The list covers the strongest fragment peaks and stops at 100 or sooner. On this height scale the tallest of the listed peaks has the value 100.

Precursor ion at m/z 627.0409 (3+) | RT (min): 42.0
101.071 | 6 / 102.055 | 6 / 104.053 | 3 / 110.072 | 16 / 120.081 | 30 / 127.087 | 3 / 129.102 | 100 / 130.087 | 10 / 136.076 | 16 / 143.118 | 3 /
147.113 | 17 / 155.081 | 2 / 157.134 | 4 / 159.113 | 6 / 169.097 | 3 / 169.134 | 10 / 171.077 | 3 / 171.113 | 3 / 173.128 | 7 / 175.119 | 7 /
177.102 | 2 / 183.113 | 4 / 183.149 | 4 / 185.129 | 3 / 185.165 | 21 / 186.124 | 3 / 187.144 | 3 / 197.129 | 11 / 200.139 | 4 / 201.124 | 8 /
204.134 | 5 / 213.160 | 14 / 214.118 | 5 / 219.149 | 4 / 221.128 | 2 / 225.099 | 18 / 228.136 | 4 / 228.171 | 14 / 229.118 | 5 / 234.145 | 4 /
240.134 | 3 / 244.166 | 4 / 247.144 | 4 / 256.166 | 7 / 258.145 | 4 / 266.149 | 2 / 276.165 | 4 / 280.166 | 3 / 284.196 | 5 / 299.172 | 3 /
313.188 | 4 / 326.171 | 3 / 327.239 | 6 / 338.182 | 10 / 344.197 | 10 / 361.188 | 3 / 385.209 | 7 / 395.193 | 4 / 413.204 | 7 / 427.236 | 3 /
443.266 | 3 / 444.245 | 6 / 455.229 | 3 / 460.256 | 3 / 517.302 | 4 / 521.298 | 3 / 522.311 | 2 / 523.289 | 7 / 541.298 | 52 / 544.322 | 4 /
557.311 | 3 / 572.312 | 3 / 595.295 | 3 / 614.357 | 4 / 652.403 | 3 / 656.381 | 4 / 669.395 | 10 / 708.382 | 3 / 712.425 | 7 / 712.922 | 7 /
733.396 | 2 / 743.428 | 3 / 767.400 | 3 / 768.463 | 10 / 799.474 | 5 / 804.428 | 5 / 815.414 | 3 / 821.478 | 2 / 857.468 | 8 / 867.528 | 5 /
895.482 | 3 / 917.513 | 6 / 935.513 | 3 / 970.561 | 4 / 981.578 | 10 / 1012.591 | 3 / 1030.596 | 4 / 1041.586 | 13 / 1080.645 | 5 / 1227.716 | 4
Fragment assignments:
- y(1)-H2O, 129.102
- y(5), 541.298
- Imm-F, 120.081
- y(1), 147.113
- b(2), 228.171
- y(1)-NH3, 130.087
- y(7), 768.463
- y(6), 669.395
- internal-PVF, 344.197
- y(9), 981.578
- y(13)^2 isotope, 712.922
- y(13)^2, 712.425
- y(5)-H2O, 523.289
- y(4), 444.245
- b(3), 327.239
- Imm-E, 102.055
- y(8), 867.528
- b(7), 799.474
- y(10), 1080.645
- y(2)-H2O, 258.145
- internal-VNV, 313.188
- internal-PPAE, 395.193
- internal-PVFVNV, 656.381
- y(11)^2, 614.357
- y(11), 1227.716
- internal-VEP, 326.171
- internal-PVFV, 443.266
- internal-FVN, 361.188
- b(6), 652.403
- b(9), 1012.591
- internal-PVFVN, 557.311
- internal-VFVN, 460.256
- internal-PPA, 266.149
Proposed sequence: VKVEPVFVNVVKPPAEK, confident
Error: +1.6 ppm
Matched intensity: 50%
Cleavages seen: 12 of 16
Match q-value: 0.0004
Residues whose order the peaks leave open: V1-K2, P5-V6, P14-E16

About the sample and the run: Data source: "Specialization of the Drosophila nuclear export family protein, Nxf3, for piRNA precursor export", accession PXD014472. The sample originates from Drosophila melanogaster. Conditions of this sample: strain: w1118; material: ovary; genotype: wild type (control); time: 3-5 days old; treatment: Nxf3 immunoprecipitation; extract: anti-Nxf3 immunoprecipitate, on-bead trypsin digest. Digestion was done with trypsin. MS2 spectra: HCD, acquired on Q Exactive HF.